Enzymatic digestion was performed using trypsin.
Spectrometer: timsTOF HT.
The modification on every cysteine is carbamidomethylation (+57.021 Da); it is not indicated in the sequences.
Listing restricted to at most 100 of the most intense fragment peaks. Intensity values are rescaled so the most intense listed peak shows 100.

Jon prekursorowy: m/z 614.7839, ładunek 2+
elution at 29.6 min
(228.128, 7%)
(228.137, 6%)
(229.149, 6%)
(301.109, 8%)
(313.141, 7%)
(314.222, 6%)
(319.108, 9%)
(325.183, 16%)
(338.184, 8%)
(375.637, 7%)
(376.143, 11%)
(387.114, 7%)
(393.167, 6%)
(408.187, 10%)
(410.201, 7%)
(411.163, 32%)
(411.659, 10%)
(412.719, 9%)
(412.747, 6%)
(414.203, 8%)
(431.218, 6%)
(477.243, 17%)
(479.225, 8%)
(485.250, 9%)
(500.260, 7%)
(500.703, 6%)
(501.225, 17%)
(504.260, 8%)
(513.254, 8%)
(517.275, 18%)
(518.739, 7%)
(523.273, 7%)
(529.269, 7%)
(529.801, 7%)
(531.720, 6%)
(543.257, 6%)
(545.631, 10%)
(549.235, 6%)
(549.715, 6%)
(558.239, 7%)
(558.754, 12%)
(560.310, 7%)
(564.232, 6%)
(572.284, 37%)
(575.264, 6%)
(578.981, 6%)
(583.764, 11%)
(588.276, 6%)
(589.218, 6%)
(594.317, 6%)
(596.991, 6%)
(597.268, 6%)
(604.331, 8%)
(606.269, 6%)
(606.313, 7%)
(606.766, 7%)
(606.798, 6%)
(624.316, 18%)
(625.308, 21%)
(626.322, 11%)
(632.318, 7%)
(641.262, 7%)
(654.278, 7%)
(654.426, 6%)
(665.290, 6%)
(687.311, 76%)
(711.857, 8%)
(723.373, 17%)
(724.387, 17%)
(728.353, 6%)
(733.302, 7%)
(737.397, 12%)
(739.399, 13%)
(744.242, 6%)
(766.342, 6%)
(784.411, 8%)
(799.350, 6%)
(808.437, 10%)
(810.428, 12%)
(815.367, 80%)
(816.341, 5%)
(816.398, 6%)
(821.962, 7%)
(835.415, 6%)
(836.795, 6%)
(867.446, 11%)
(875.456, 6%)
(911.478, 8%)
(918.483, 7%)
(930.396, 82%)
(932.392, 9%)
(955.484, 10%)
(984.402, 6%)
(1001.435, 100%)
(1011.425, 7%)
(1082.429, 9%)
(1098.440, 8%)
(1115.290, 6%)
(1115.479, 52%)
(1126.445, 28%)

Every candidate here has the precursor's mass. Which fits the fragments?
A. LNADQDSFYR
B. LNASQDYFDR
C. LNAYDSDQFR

A.

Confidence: confident, 99%
Ions assigned:
y8: 1001.435
y7: 930.396
y6: 815.367
y5: 687.311
y9: 1115.479
y4: 572.284
y8(2+): 501.225
y6(2+): 408.187
y3: 485.250
y9-NH3: 1098.440
y2: 338.184
b4: 414.203
prec-NH3(2+) isotope: 606.766
y9(2+): 558.239
y9-H2O(2+): 549.235
prec-NH3(2+): 606.269
y8-NH3: 984.402
b2: 228.137